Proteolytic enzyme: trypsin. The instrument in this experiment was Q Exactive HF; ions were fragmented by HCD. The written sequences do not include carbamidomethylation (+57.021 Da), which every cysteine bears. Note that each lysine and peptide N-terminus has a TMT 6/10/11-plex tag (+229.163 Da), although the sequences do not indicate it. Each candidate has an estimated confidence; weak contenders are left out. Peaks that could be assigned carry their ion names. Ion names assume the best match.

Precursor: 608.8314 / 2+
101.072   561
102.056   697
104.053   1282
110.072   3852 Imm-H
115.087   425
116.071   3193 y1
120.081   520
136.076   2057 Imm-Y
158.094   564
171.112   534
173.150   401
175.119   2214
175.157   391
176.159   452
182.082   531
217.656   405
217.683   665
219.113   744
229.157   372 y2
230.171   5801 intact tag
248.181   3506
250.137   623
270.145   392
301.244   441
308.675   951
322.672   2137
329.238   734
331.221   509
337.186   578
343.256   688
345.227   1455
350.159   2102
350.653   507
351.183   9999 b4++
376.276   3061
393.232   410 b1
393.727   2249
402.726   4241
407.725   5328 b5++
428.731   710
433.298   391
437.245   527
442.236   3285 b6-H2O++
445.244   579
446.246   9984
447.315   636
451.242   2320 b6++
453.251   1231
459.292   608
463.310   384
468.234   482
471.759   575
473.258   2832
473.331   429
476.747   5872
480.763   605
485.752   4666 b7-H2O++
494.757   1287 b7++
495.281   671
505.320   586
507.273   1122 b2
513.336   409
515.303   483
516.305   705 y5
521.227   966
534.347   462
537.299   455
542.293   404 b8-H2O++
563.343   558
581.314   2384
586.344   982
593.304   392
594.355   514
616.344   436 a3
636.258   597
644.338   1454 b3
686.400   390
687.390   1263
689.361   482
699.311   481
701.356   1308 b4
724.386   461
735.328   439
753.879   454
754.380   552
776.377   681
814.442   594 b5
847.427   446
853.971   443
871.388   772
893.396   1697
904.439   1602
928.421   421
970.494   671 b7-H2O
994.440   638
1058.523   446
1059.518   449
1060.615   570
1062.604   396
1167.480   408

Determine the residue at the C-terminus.
P (proline).

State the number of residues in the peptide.
The peptide is 9 residues long.

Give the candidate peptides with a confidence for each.
YNHGLSSLP
Reliability: 0.99

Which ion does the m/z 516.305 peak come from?
The signal at m/z 516.305 corresponds to y5, namely the last 5 residues (LSSLP), charge 1+.

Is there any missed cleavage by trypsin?
None were missed.

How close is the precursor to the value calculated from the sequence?
We calculate m/z 608.8298, so the error is +2.6 ppm.